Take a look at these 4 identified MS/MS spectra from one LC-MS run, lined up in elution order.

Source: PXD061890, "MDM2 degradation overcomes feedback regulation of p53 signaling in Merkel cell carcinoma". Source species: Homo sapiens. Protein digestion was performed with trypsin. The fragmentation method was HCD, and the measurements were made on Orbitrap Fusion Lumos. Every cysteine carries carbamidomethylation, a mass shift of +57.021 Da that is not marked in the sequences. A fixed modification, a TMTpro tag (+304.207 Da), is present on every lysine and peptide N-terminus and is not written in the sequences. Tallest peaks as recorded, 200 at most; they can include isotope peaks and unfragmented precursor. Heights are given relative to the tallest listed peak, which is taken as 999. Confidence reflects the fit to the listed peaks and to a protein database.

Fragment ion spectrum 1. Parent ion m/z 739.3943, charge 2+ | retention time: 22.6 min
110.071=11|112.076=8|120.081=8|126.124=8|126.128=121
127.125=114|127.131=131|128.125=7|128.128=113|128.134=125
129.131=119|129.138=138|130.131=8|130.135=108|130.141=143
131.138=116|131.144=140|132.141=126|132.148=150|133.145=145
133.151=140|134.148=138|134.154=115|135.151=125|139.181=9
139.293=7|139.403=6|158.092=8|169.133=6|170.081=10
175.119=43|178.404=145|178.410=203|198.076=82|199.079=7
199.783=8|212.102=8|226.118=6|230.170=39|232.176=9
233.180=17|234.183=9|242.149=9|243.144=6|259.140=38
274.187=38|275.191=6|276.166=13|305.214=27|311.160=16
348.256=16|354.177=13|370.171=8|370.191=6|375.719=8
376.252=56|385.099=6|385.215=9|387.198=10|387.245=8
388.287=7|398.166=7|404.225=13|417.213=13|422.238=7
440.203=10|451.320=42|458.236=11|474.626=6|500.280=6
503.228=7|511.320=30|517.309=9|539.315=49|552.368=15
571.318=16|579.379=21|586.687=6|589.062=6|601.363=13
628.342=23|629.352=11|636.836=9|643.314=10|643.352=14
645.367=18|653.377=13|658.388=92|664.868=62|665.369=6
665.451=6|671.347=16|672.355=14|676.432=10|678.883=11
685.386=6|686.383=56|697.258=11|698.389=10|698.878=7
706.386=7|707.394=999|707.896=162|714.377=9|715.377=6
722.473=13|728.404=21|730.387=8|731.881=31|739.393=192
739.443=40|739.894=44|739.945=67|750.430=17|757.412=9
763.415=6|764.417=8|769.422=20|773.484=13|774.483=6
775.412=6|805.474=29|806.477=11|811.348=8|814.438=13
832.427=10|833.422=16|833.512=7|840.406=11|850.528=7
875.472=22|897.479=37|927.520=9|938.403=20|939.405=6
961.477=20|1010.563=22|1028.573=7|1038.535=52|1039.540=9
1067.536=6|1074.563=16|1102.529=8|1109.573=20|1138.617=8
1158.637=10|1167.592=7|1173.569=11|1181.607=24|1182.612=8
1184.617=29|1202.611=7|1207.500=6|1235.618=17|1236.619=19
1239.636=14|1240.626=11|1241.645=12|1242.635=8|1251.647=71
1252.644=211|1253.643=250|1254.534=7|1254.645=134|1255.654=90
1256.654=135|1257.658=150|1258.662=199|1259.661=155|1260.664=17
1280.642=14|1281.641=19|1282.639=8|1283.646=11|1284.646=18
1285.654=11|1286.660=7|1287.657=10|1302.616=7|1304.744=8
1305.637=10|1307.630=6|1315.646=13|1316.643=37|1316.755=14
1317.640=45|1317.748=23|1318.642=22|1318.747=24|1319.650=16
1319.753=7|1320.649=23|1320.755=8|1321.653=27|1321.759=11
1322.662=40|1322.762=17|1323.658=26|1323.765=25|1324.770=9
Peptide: AYFM(+15.99)QLQTR (probable)
Share of listed intensity explained: 56%; Cleavages seen: 8 of 8; Neutral mass: 1476.774 Da; Stretches of unproven order: none
Annotation: Imm-F 120.081 | reporter 126.124 | reporter 126.128 | reporter 127.125 | reporter 127.131 | reporter 128.125 | reporter 128.128 | reporter 128.134 | reporter 129.131 | reporter 129.138 | reporter 130.131 | reporter 130.135 | reporter 130.141 | reporter 131.138 | reporter 131.144 | reporter 132.141 | reporter 132.148 | reporter 133.145 | reporter 133.151 | reporter 134.148 | reporter 134.154 | reporter 135.151 | y1-NH3 158.092 | y1 175.119 | y2-NH3 259.140 | y2 276.166 | whole tag 305.214 | a1 348.256 | b1 376.252 | y3-NH3 387.198 | y3 404.225 | y4-NH3 500.280 | a2 511.320 | y4 517.309 | b2 539.315 | y5-NH3 628.342 | y5 645.367 | a3 658.388 | b3 686.383 | prec-CH4SO++ 707.394 | prec-CH4SO++ iso1 707.896 | y6-CH4SO 728.404 | prec-H2O++ 730.387 | prec++ 739.393 | prec++ iso1 739.894 | b4-CH4SO 769.422 | b4 833.422 | y7-CH4SO 875.472 | b5-CH4SO 897.479 | b5 961.477 | b6-CH4SO 1010.563 | y8-CH4SO 1038.535 | y8-CH4SO iso1 1039.540 | b6 1074.563 | y8 1102.529 | b7-CH4SO 1138.617 | b7-H2O 1184.617 | b7 1202.611

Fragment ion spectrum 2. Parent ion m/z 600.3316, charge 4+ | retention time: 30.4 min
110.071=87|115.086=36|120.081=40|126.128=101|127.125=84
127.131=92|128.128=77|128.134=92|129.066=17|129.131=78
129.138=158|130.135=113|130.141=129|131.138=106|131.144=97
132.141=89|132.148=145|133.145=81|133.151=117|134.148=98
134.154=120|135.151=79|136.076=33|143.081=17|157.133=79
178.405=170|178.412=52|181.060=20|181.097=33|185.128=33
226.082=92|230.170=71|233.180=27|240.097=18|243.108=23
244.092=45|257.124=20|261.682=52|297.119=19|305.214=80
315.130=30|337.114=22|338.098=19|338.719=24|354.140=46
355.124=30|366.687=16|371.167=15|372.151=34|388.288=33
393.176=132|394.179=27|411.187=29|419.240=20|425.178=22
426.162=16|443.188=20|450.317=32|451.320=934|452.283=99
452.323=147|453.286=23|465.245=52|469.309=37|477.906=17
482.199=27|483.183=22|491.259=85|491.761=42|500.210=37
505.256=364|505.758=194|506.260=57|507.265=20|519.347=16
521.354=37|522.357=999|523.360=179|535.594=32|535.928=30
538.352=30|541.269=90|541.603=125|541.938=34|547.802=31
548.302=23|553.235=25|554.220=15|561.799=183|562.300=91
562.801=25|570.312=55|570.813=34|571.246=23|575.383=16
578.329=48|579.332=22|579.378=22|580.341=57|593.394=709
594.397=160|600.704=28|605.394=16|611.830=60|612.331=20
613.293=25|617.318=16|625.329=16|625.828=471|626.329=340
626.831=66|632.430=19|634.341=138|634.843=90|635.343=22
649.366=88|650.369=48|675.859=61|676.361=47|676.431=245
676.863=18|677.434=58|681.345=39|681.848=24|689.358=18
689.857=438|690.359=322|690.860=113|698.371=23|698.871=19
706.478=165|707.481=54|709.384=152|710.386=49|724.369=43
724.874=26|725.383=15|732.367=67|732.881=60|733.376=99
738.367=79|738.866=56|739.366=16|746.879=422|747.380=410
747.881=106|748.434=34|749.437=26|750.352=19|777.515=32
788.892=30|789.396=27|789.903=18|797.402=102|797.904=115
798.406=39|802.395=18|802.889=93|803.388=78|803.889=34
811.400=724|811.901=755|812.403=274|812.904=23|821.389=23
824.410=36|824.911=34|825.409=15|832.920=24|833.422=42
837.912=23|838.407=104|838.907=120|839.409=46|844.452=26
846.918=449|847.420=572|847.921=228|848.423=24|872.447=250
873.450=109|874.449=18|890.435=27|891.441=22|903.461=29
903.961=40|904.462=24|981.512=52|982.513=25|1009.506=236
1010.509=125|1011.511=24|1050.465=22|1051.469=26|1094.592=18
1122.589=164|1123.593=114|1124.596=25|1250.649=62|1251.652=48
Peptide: FQEYHIQQNEALAAK (secure)
Share of listed intensity explained: 80%; Cleavages seen: 14 of 14; Neutral mass: 2397.297 Da; Stretches of unproven order: none
Annotation: Imm-H 110.071 | internal AA-CO 115.086 | Imm-F 120.081 | reporter 126.128 | reporter 127.125 | reporter 127.131 | reporter 128.128 | reporter 128.134 | reporter 129.131 | reporter 129.138 | reporter 130.135 | reporter 130.141 | reporter 131.138 | reporter 131.144 | reporter 132.141 | reporter 132.148 | reporter 133.145 | reporter 133.151 | reporter 134.148 | reporter 134.154 | reporter 135.151 | Imm-Y 136.076 | internal AA 143.081 | internal AL-CO 157.133 | internal AL 185.128 | internal NE-H2O 226.082 | internal QN 243.108 | internal NE 244.092 | internal QQ 257.124 | y2++ 261.682 | internal NEA-H2O 297.119 | whole tag 305.214 | internal NEA 315.130 | internal QNE-H2O 354.140 | internal QQN 371.167 | internal QNE 372.151 | internal QNEA 443.188 | y1 451.320 | b1 452.283 | y1 iso1 452.323 | b1 iso1 453.286 | internal QQNE 500.210 | b5++ 505.256 | b5++ iso1 505.758 | b5++ iso2 506.260 | internal HIQQ 507.265 | y2 522.357 | y2 iso1 523.360 | b6++ 561.799 | b6++ iso1 562.300 | b6++ iso2 562.801 | y3-H2O 575.383 | b2 580.341 | y3 593.394 | y3 iso1 594.397 | b7-NH3++ 617.318 | b7++ 625.828 | b7++ iso1 626.329 | b7++ iso2 626.831 | b8-NH3++ 681.345 | b8-NH3++ iso1 681.848 | b8++ 689.857 | b8++ iso1 690.359 | b8++ iso2 690.860 | y4 706.478 | y4 iso1 707.481 | b3 709.384 | b3 iso1 710.386 | b9-NH3++ 738.367 | b9-NH3++ iso1 738.866 | b9-NH3++ iso2 739.366 | b9++ 746.879 | b9++ iso1 747.380 | b9++ iso2 747.881 | y5 777.515 | b10-H2O++ 802.395 | b10-NH3++ 802.889 | b10-NH3++ iso1 803.388 | b10-NH3++ iso2 803.889 | b10++ 811.400 | b10++ iso1 811.901 | b10++ iso2 812.403 | b10++ iso3 812.904 | b11-H2O++ 837.912 | b11-NH3++ 838.407 | b11-NH3++ iso1 838.907 | b11-NH3++ iso2 839.409 | a4 844.452 | b11++ 846.918 | b11++ iso1 847.420 | b11++ iso2 847.921 | b11++ iso3 848.423 | b4 872.447 | b4 iso1 873.450 | b4 iso2 874.449 | b12++ 903.461 | b12++ iso1 903.961 | b12++ iso2 904.462 | a5 981.512 | a5 iso1 982.513 | b5 1009.506 | b5 iso1 1010.509 | b5 iso2 1011.511 | a6 1094.592 | b6 1122.589 | b6 iso1 1123.593 | b6 iso2 1124.596 | b7 1250.649 | b7 iso1 1251.652

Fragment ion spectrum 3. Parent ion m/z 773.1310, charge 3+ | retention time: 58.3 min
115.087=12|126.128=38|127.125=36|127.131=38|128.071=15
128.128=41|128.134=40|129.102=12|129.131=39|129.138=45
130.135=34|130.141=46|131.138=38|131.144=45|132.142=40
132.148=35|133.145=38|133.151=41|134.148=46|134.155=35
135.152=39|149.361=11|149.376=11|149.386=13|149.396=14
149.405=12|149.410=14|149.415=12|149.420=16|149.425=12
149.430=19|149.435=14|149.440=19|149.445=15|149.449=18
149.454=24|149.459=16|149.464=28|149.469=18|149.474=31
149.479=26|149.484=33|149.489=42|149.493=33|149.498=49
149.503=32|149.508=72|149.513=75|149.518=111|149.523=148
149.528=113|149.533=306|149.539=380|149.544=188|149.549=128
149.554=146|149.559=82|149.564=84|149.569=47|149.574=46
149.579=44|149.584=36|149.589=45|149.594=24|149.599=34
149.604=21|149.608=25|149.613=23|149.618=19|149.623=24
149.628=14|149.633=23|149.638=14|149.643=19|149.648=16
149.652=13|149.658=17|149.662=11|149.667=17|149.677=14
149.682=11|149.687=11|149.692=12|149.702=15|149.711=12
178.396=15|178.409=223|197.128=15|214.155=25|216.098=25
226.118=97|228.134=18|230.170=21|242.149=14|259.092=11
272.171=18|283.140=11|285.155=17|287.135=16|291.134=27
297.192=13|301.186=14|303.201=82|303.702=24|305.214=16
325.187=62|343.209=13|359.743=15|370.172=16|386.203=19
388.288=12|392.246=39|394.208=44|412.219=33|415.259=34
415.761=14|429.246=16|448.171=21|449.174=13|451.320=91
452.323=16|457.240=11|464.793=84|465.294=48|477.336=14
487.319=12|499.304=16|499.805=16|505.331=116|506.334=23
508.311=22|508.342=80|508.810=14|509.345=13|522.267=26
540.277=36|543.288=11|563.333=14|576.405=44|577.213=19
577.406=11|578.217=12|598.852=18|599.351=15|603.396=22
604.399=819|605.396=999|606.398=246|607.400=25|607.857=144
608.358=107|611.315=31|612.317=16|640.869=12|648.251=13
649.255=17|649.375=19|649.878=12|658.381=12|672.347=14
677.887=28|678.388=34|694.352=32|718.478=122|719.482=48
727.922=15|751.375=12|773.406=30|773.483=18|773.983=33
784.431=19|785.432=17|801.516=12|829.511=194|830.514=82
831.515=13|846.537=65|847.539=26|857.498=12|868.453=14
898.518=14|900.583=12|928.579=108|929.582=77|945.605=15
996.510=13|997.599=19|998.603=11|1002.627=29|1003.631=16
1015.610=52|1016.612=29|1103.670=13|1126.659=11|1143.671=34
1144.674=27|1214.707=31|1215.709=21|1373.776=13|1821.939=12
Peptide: SLVPQVSQATGVQLPGK (secure)
Share of listed intensity explained: 54%; Cleavages seen: 15 of 16; Neutral mass: 2316.371 Da; Stretches of unproven order: P4-Q5
Annotation: reporter 126.128 | reporter 127.125 | reporter 127.131 | reporter 128.128 | reporter 128.134 | reporter 129.131 | reporter 129.138 | reporter 130.135 | reporter 130.141 | reporter 131.138 | reporter 131.144 | reporter 132.142 | reporter 132.148 | reporter 133.145 | reporter 133.151 | reporter 134.148 | reporter 134.155 | reporter 135.152 | internal VP 197.128 | internal QL-CO 214.155 | internal SQ 216.098 | internal PQ 226.118 | internal QV 228.134 | internal QL 242.149 | internal GVQ 285.155 | internal SQA 287.135 | y3++ 303.201 | y3++ iso1 303.702 | whole tag 305.214 | internal VPQ 325.187 | y4++ 359.743 | internal VSQA 386.203 | b1 392.246 | internal PQVS 412.219 | y5-NH3++ 415.259 | y5-NH3++ iso1 415.761 | y1 451.320 | y1 iso1 452.323 | y6-NH3++ 464.793 | y6-NH3++ iso1 465.294 | a2 477.336 | b2-H2O 487.319 | b2 505.331 | b2 iso1 506.334 | y2 508.342 | y2 iso1 509.345 | internal PQVSQ 540.277 | a3 576.405 | a3 iso1 577.406 | b3 604.399 | y3 605.396 | y3 iso1 606.398 | y3 iso2 607.400 | internal PQVSQA 611.315 | internal PQVSQA iso1 612.317 | y4 718.478 | y4 iso1 719.482 | a5 801.516 | b5 829.511 | b5 iso1 830.514 | b5 iso2 831.515 | y5 846.537 | y5 iso1 847.539 | y14++ 857.498 | y15-NH3++ 898.518 | a6 900.583 | b6 928.579 | b6 iso1 929.582 | y6 945.605 | b7-H2O 997.599 | b7-H2O iso1 998.603 | y7 1002.627 | y7 iso1 1003.631 | b7 1015.610 | b7 iso1 1016.612 | y8 1103.670 | b8 1143.671 | b8 iso1 1144.674 | b9 1214.707 | b9 iso1 1215.709

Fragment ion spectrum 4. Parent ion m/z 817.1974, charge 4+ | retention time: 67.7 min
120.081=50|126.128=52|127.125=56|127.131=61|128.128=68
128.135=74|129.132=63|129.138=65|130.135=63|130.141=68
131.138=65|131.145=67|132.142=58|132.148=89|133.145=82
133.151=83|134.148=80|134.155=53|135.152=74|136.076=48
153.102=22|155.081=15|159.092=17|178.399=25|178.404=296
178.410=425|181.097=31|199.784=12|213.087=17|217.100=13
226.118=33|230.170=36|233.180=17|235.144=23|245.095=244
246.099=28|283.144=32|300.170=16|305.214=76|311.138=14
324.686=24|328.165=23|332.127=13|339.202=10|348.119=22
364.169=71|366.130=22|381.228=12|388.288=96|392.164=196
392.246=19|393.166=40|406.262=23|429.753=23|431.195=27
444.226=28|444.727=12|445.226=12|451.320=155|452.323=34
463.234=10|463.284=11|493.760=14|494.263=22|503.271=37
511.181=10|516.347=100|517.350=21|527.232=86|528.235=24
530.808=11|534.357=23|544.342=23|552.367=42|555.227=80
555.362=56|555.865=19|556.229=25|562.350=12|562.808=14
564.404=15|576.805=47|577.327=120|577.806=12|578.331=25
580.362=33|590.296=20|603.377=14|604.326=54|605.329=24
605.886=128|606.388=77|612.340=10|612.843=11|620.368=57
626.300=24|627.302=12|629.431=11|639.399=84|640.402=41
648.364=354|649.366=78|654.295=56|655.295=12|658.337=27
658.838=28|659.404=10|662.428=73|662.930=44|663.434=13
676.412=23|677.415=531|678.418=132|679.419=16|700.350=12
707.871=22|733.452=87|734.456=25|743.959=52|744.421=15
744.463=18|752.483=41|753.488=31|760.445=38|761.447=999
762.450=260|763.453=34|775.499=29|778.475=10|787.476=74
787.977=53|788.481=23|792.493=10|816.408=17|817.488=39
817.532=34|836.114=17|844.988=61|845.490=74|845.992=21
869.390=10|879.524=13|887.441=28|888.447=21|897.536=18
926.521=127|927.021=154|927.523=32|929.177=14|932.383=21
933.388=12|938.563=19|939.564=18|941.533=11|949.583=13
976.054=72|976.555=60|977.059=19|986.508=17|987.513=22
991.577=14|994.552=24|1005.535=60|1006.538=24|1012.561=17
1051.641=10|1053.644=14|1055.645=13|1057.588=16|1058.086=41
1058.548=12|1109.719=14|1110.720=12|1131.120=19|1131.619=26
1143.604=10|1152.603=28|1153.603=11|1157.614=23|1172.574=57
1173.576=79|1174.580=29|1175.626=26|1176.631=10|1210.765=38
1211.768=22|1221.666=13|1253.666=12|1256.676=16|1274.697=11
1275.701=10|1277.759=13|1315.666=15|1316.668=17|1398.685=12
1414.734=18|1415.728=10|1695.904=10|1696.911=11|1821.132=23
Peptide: TGNALPM(+15.99)FYVYDSYITKPEK (secure)
Share of listed intensity explained: 69%; Cleavages seen: 18 of 19; Neutral mass: 3264.760 Da; Stretches of unproven order: P6-M7
Annotation: Imm-F 120.081 | reporter 126.128 | reporter 127.125 | reporter 127.131 | reporter 128.128 | reporter 128.135 | reporter 129.132 | reporter 129.138 | reporter 130.135 | reporter 130.141 | reporter 131.138 | reporter 131.145 | reporter 132.142 | reporter 132.148 | reporter 133.145 | reporter 133.151 | reporter 134.148 | reporter 134.155 | reporter 135.152 | Imm-Y 136.076 | internal PM(+15.99)-CO 217.100 | internal PM(+15.99) 245.095 | internal PM(+15.99) iso1 246.099 | internal FY-CO 283.144 | whole tag 305.214 | internal FY 311.138 | internal YDS-H2O 348.119 | internal YDS 366.130 | internal PM(+15.99)F 392.164 | internal PM(+15.99)F iso1 393.166 | b1 406.262 | y1 451.320 | y1 iso1 452.323 | b2 463.284 | internal TK-H2O 516.347 | internal TK-H2O iso1 517.350 | internal TK 534.357 | internal PM(+15.99)FY 555.227 | y4++ 555.362 | y4++ iso1 555.865 | internal PM(+15.99)FY iso1 556.229 | y2-H2O 562.350 | b3 577.327 | b3 iso1 578.331 | y2 580.362 | y5++ 605.886 | y5++ iso1 606.388 | a4 620.368 | b4 648.364 | b4 iso1 649.366 | internal PM(+15.99)FYV 654.295 | internal PM(+15.99)FYV iso1 655.295 | y3-H2O 659.404 | y6++ 662.428 | y6++ iso1 662.930 | y6++ iso2 663.434 | y3 677.415 | y3 iso1 678.418 | y3 iso2 679.419 | a5 733.452 | a5 iso1 734.456 | y7++ 743.959 | b5-NH3 744.421 | y7++ iso1 744.463 | b5 761.447 | b5 iso1 762.450 | b5 iso2 763.453 | y8-H2O++ 778.475 | y8++ 787.476 | y8++ iso1 787.977 | y8++ iso2 788.481 | y9++ 844.988 | y9++ iso1 845.490 | y9++ iso2 845.992 | y10++ 926.521 | y10++ iso1 927.021 | y10++ iso2 927.523 | b7-CH4SO 941.533 | y11++ 976.054 | y11++ iso1 976.555 | y11++ iso2 977.059 | b7 1005.535 | b7 iso1 1006.538 | y12++ 1057.588 | y4 1109.719 | y4 iso1 1110.720 | y13++ 1131.120 | y13++ iso1 1131.619 | b8 1152.603 | b8 iso1 1153.603 | y5 1210.765 | y5 iso1 1211.768 | b9 1315.666 | b9 iso1 1316.668 | b10 1414.734 | b10 iso1 1415.728